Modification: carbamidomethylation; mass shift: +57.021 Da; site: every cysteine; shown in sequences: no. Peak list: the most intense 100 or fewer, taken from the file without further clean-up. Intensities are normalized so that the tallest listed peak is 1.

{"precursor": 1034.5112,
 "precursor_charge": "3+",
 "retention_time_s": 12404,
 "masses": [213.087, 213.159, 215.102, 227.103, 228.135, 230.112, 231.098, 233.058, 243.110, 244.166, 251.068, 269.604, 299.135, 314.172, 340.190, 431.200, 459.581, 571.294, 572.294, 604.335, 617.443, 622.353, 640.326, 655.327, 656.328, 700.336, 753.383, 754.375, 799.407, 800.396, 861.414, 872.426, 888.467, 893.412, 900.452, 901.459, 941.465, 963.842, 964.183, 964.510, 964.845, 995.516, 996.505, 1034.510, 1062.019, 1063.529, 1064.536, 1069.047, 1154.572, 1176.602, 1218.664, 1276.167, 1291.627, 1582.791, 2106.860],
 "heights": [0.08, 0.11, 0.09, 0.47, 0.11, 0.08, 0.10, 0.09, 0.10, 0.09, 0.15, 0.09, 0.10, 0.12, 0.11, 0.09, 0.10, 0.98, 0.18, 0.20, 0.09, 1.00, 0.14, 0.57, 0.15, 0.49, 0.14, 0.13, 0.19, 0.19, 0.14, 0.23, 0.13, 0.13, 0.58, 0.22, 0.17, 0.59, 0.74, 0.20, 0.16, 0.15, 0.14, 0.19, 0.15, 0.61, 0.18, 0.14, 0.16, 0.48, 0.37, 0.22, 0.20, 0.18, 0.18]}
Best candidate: TASGVNQLVDIYEKYQDLYTVEPNNAR selected as M+1 (50%) or TASGVNQLVDIYEKYQ[Deamidated]DLYTVEPNNAR (20%) or TASGVN[Deamidated]QLVDIYEKYQDLYTVEPNNAR (15%) or TASGVNQ[Deamidated]LVDIYEKYQDLYTVEPNNAR (10%)
From protein: Voltage-dependent calcium channel subunit alpha-2/delta-1 (CACNA2D1, P54289)
Fragment annotation, assuming the first:
299.14: b4-H2O
571.29: y5
572.29: y5 isotope
700.34: y6
753.38: b8-H2O
754.38: b8-NH3
799.41: y7
900.45: y8
901.46: y8 isotope
1176.60: y10
1291.63: y11

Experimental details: The origin of the sample is Homo sapiens. The sample: material: colon mucosa biopsy; clinical group: rheumatoid arthritis, gastrointestinal healthy; method: label-free LC-MS/MS, Q Exactive Plus, positive DDA. For digestion, trypsin was used. Peptides were fragmented with HCD.